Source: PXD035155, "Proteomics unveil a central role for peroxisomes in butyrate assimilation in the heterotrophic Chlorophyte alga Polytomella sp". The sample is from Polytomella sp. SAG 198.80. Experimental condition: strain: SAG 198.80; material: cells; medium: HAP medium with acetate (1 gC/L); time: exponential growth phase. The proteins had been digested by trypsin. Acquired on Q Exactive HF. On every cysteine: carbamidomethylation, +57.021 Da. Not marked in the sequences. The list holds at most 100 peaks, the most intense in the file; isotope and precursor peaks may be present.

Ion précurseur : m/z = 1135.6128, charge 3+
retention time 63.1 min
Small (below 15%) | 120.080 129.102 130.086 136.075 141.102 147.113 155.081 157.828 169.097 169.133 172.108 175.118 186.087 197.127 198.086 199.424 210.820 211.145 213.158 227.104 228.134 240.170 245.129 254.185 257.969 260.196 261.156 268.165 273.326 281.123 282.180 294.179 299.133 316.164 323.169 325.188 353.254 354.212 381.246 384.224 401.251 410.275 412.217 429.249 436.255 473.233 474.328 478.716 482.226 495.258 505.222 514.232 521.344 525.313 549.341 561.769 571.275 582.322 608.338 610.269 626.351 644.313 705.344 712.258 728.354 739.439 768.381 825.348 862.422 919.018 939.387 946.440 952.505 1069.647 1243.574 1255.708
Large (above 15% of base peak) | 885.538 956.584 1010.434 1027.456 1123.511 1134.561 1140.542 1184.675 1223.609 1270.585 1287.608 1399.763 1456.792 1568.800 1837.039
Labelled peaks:
120.080 → immonium F
129.102 → y1-H2O
130.086 → y1-NH3
141.102 → int PA-CO
147.113 → y1
155.081 → int PG
169.097 → int PA
186.087 → int NA
211.145 → int LP
228.134 → int LN
245.129 → int FP
260.196 → y2
261.156 → int LF
268.165 → int LPG
281.123 → int PSN-H2O
282.180 → int PAL
299.133 → int PSN
316.164 → int FPA
381.246 → int LPGL
412.217 → int PSNL
429.249 → int ALFP
436.255 → int PALPG
474.328 → y4
478.716 → b8(2+)
505.222 → b9-H2O(2+)
514.232 → b9(2+)
549.341 → int PALPGL
561.769 → b10-H2O(2+)
626.351 → int PSNLTL
644.313 → b11(2+)
712.258 → b6-NH3
728.354 → b13(2+)
825.348 → b7-NH3
885.538 → y8
919.018 → y19(2+)
939.387 → b8-NH3
956.584 → y9
1010.434 → b9-NH3
1027.456 → b9
1069.647 → y10
1123.511 → b10-NH3
1140.542 → b10
1184.675 → y11
1223.609 → b11-CH4SO
1255.708 → y12
1270.585 → b11-NH3
1287.608 → b11
1399.763 → y14
1456.792 → y15
1568.800 → b14
1837.039 → y19
Peptide matches: {"QHSQTM[+15.9949]LNALFPALPGLIGGSADLAPSNLTLLK": "fairly high, 90%"}
PTMs: oxidation on M6 | Precursor error: -0.2 ppm | Cleavages seen: 16 of 32 | Precursor neutral mass: 3403.817 Da